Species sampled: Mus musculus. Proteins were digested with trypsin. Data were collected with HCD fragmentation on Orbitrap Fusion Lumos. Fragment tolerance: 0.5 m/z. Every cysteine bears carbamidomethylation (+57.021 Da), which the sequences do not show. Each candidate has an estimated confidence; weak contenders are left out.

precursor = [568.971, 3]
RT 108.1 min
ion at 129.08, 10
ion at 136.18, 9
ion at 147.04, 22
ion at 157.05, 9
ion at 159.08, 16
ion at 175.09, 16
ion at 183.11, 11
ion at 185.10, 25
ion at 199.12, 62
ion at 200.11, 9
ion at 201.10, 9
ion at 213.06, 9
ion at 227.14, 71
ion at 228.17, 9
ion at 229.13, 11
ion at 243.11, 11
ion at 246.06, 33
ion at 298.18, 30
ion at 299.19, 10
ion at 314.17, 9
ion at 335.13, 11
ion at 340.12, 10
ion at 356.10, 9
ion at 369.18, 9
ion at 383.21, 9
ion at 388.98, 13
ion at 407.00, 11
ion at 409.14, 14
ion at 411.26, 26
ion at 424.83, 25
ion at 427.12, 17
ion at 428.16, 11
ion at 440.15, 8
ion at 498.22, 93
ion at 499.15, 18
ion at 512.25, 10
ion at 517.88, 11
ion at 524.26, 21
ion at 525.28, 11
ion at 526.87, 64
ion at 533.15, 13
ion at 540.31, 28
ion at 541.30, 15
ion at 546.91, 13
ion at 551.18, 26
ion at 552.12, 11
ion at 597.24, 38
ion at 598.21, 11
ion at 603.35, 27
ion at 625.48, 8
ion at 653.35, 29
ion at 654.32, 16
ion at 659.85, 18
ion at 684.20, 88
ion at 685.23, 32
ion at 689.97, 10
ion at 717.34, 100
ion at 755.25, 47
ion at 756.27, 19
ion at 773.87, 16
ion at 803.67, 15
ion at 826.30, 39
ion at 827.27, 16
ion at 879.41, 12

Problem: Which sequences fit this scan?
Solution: LLIALEPEAASVYCR 0.99

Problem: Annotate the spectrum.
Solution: 175.09 is y1, 335.13 is y2, 498.22 is y3, 597.24 is y4, 684.20 is y5, 755.25 is y6, 826.30 is y7, 526.87 is y9^2, 227.14 is b2, 340.12 is b3, 411.26 is b4, 524.26 is b5, 653.35 is b6, 879.41 is b8, 440.15 is b8^2, 157.05 is y1-H2O, 199.12 is a2, 383.21 is a4, 499.15 is y3 M+1, 598.21 is y4 M+1, 654.32 is b6 M+1, 685.23 is y5 M+1, 756.27 is y6 M+1, 827.27 is y7 M+1

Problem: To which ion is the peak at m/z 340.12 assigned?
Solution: Ion b3 is the peak at m/z 340.12: the first 3 residues (LLI), charge 1+.